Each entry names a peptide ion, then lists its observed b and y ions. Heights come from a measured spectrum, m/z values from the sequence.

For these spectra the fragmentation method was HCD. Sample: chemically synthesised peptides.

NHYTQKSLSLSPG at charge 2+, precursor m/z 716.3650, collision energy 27
173.092, Intensität 100 = y2
252.109, Intensität 40 = b2
260.124, Intensität 36 = y3
415.172, Intensität 16 = b3
430.206, Intensität 1 = b7++
460.240, Intensität 2 = y5
486.749, Intensität 1 = b8++
516.220, Intensität 4 = b4
530.265, Intensität 5 = b9++
586.807, Intensität 5 = b10++
630.323, Intensität 28 = b11++
644.279, Intensität 8 = b5
659.344, Intensität 5 = y12++
678.849, Intensität 3 = b12++
772.374, Intensität 5 = b6
788.451, Intensität 2 = y8
859.406, Intensität 4 = b7
916.510, Intensität 1 = y9
972.490, Intensität 6 = b8
1017.557, Intensität 7 = y10
1059.522, Intensität 6 = b9
1172.606, Intensität 14 = b10
1180.621, Intensität 13 = y11
1259.638, Intensität 32 = b11

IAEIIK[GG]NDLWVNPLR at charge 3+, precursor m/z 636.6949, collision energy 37
175.119, Intensität 37 = y1
185.128, Intensität 45 = b2
314.171, Intensität 48 = b3
385.256, Intensität 39 = y3
427.255, Intensität 12 = b4
499.299, Intensität 61 = y4
598.367, Intensität 62 = y5
684.873, Intensität 7 = y10++
784.446, Intensität 100 = y6
897.531, Intensität 32 = y7
1011.547, Intensität 7 = b8
1012.557, Intensität 20 = y8
1126.600, Intensität 51 = y9
1368.738, Intensität 15 = y10

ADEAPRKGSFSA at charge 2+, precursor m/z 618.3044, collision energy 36
177.087, Intensität 31 = y2
187.071, Intensität 65 = b2
316.114, Intensität 54 = b3
324.155, Intensität 3 = y3
387.151, Intensität 6 = b4
425.233, Intensität 14 = y8++
460.751, Intensität 16 = y9++
525.272, Intensität 18 = y10++
573.781, Intensität 7 = b11++
582.786, Intensität 22 = y11++
596.304, Intensität 6 = y6
640.305, Intensität 3 = b6
752.405, Intensität 4 = y7
768.400, Intensität 6 = b7
825.421, Intensität 3 = b8
849.458, Intensität 100 = y8
912.453, Intensität 9 = b9
920.495, Intensität 29 = y9
1049.537, Intensität 20 = y10
1059.522, Intensität 7 = b10
1164.564, Intensität 7 = y11

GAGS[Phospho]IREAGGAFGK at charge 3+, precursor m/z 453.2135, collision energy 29
129.066, Intensität 100 = b2
147.113, Intensität 38 = y1
186.087, Intensität 9 = b3
204.134, Intensität 86 = y2
240.134, Intensität 7 = y5++
268.645, Intensität 3 = y6++
351.203, Intensität 47 = y3
422.240, Intensität 13 = y4
446.735, Intensität 38 = y9++
479.261, Intensität 17 = y5
503.277, Intensität 54 = y10++
536.283, Intensität 52 = y6
586.777, Intensität 11 = y11++
607.320, Intensität 18 = y7
615.287, Intensität 12 = y12++
650.806, Intensität 3 = y13++
736.362, Intensität 19 = y8
879.372, Intensität 3 = b9
892.464, Intensität 2 = y9
1007.431, Intensität 2 = b11

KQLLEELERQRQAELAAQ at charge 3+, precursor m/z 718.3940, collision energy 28
147.076, Intensität 68 = y1
218.114, Intensität 32 = y2
257.161, Intensität 11 = b2
370.245, Intensität 5 = b3
585.821, Intensität 5 = y10++
706.884, Intensität 11 = y12++
712.404, Intensität 16 = b11++
771.405, Intensität 11 = y13++
835.926, Intensität 21 = y14++
876.474, Intensität 11 = b14++
892.469, Intensität 37 = y15++
933.016, Intensität 11 = b15++
949.010, Intensität 100 = y16++
968.534, Intensität 37 = b16++
1004.053, Intensität 68 = b17++
1013.040, Intensität 89 = y17++

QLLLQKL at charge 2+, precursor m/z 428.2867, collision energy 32
132.102, Intensität 20 = y1
242.150, Intensität 48 = b2
251.173, Intensität 5 = y4++
260.197, Intensität 100 = y2
307.715, Intensität 5 = y5++
355.234, Intensität 28 = b3
362.739, Intensität 26 = b6++
388.255, Intensität 32 = y3
468.318, Intensität 4 = b4
501.340, Intensität 51 = y4
614.424, Intensität 32 = y5
724.472, Intensität 5 = b6
727.508, Intensität 4 = y6

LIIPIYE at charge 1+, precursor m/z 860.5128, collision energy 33
148.060, Intensität 3 = y1
227.175, Intensität 41 = b2
311.124, Intensität 92 = y2
340.259, Intensität 5 = b3
424.208, Intensität 6 = y3
437.312, Intensität 11 = b4
521.261, Intensität 100 = y4
634.345, Intensität 13 = y5

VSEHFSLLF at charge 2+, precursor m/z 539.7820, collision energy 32
166.086, Intensität 100 = y1
187.108, Intensität 9 = b2
279.170, Intensität 18 = y2
453.209, Intensität 12 = b4
600.278, Intensität 18 = b5
687.310, Intensität 32 = b6
800.394, Intensität 52 = b7
913.478, Intensität 17 = b8

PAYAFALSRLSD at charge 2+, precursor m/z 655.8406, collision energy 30
169.097, Intensität 100 = b2
221.077, Intensität 5 = y2
332.160, Intensität 76 = b3
403.198, Intensität 54 = b4
454.745, Intensität 2 = y8++
489.264, Intensität 18 = b9++
490.262, Intensität 10 = y4
545.806, Intensität 6 = b10++
550.266, Intensität 16 = b5
571.796, Intensität 1 = y10++
577.294, Intensität 34 = y5
589.322, Intensität 8 = b11++
621.303, Intensität 13 = b6
690.378, Intensität 42 = y6
734.387, Intensität 3 = b7
761.415, Intensität 77 = y7
908.484, Intensität 93 = y8
977.520, Intensität 3 = b9
979.521, Intensität 73 = y9
1090.604, Intensität 3 = b10
1142.584, Intensität 70 = y10
1213.621, Intensität 28 = y11

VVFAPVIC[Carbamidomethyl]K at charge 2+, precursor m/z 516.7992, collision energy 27
147.113, Intensität 2 = y1
199.144, Intensität 46 = b2
307.143, Intensität 9 = y2
308.678, Intensität 21 = y5++
346.213, Intensität 13 = b3
417.250, Intensität 4 = b4
417.731, Intensität 3 = y7++
420.228, Intensität 7 = y3
467.265, Intensität 1 = y8++
519.296, Intensität 1 = y4
616.349, Intensität 53 = y5
687.386, Intensität 21 = y6
834.454, Intensität 100 = y7
933.523, Intensität 4 = y8

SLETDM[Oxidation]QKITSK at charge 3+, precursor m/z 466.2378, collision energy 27
147.113, Intensität 7 = y1
201.123, Intensität 26 = b2
234.145, Intensität 9 = y2
330.166, Intensität 2 = b3
335.193, Intensität 12 = y3
426.236, Intensität 8 = y7++
431.214, Intensität 3 = b4
448.277, Intensität 5 = y4
483.750, Intensität 12 = y8++
534.274, Intensität 43 = y9++
576.372, Intensität 3 = y5
598.795, Intensität 100 = y10++
655.337, Intensität 5 = y11++
704.430, Intensität 3 = y6
851.466, Intensität 2 = y7
966.492, Intensität 3 = y8